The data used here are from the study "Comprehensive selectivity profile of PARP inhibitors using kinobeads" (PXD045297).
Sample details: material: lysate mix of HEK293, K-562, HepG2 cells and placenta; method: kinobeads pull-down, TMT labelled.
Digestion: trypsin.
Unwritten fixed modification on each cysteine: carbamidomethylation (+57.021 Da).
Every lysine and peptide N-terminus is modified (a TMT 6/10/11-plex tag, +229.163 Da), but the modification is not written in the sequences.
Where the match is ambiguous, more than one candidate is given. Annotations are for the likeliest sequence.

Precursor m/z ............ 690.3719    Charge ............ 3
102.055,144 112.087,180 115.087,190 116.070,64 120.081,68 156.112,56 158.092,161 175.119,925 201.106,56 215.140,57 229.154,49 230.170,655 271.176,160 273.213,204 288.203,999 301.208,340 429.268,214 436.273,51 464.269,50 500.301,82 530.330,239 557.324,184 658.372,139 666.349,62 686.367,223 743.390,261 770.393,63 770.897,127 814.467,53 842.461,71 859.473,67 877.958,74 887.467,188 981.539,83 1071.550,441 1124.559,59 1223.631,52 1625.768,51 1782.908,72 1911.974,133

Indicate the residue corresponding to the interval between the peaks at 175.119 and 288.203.
The interval measures 113.084 and matches leucine or isoleucine (L/I), residue mass 113.084.

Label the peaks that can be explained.
288.203 [y2], 175.119 [y1], 230.170 [intact tag], 1071.550 [y9], 301.208 [b1], 743.390 [b6], 530.330 [y4], 686.367 [b5], 429.268 [b2], 273.213 [a1], 887.467 [y7], 557.324 [b4], 112.087 [imm R-NH3], 158.092 [y1-NH3], 271.176 [y2-NH3], 102.055 [imm E], 658.372 [a5], 981.539 [b8-NH3], 500.301 [b3], 842.461 [b7], 770.393 [b13²⁺], 814.467 [a7]

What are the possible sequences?
AQAGEGVRPSPMQ[Deamidated]LELR
Posterior probability: 95%